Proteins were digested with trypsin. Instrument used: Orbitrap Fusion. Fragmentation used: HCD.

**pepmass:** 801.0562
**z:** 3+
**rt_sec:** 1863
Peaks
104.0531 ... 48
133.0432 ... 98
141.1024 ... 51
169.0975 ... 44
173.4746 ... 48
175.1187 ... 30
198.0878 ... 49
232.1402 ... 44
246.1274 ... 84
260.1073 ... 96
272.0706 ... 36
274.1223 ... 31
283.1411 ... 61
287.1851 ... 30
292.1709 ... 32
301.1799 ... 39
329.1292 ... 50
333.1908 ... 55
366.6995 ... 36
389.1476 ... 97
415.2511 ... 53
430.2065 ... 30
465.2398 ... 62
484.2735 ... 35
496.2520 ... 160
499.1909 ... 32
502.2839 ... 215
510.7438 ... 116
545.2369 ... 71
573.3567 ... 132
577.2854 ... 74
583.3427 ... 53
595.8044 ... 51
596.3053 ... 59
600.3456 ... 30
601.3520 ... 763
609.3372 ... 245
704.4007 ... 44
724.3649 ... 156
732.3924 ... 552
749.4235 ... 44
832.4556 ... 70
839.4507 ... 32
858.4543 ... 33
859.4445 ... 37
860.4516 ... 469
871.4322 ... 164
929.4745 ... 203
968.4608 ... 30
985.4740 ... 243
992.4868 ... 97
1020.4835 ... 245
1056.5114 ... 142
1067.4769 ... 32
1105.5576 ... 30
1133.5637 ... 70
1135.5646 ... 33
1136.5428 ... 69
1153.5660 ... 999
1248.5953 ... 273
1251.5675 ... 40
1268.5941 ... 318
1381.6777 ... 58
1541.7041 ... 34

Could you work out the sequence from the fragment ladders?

A neutral mass of 2400.147 Da follows from the precursor at m/z 801.0562 with charge 3+.

y ions: C-terminus first, starting mass water plus a proton (19.018):
y1 175.1187: +156.1009 = R
y2 232.1402: +57.0215 = G
y3 333.1908: +101.0506 = T
y4 496.2520: +163.0612 = Y
y5 609.3372: +113.0852 = L/I
y6 724.3649: +115.0277 = D
y7 871.4322: +147.0673 = F
y8 985.4740: +114.0418 = N
y9 1056.5114: +71.0374 = A
y10 1153.5660: +97.0546 = P
y11 1268.5941: +115.0281 = D
y12 1381.6777: +113.0836 = L/I
y13 1541.7041: +160.0264 = C(+57.02)
From the final y ion to the whole peptide (MH+): 859.45 = a gap, left open

b series read N-terminus first; origin at a proton (1.007):
b2 415.2511: +414.2438 = a gap that fits A + N, or G + Q, after taking off the terminal +229.16 (order open)
b3 502.2839: +87.0328 = S
b4 601.3520: +99.0681 = V
b5 732.3924: +131.0404 = M
b6 860.4516: +128.0592 = Q
b7 1020.4835: +160.0319 = C(+57.02)
b8 1133.5637: +113.0802 = L/I
b9 1248.5953: +115.0316 = D

Together the steps give [414.2438]SVMQC(+57.02)LDPANFDLYTGR, with each open stretch written as its mass. Mass does not tell L from I, so L stands for either.

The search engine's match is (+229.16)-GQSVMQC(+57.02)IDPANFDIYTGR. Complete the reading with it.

414.2438: (+229.16)-GQ, 414.243 by calculation
Its calculated mass is 2400.141 Da, and the precursor gives 2400.147.

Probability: 0.99
Fragment assignments:
1153.5660	y10
601.3520	b4
732.3924	b5
860.4516	b6
1268.5941	y11
1248.5953	b9
609.3372	y5
1020.4835	b7
985.4740	y8
502.2839	b3
871.4322	y7
496.2520	y4
724.3649	y6
1056.5114	y9
573.3567	a4
133.0432	imm C(cam)
992.4868	a7
389.1476	int C(+57.02)ID
260.1073	int MQ
246.1274	int C(+57.02)I-CO
577.2854	y10 2+
545.2369	int PANFD
832.4556	a6
1133.5637	b8
1136.5428	y10-NH3
283.1411	int PAN
1381.6777	y12
333.1908	y3
415.2511	b2
583.3427	b4-H2O
141.1024	int PA-CO
104.0531	imm M
232.1402	y2
704.4007	a5
169.0975	int PA
1251.5675	y11-NH3
484.2735	b3-H2O
1541.7041	y13
1135.5646	y10-H2O
274.1223	int C(+57.02)I
430.2065	int PANF
175.1187	y1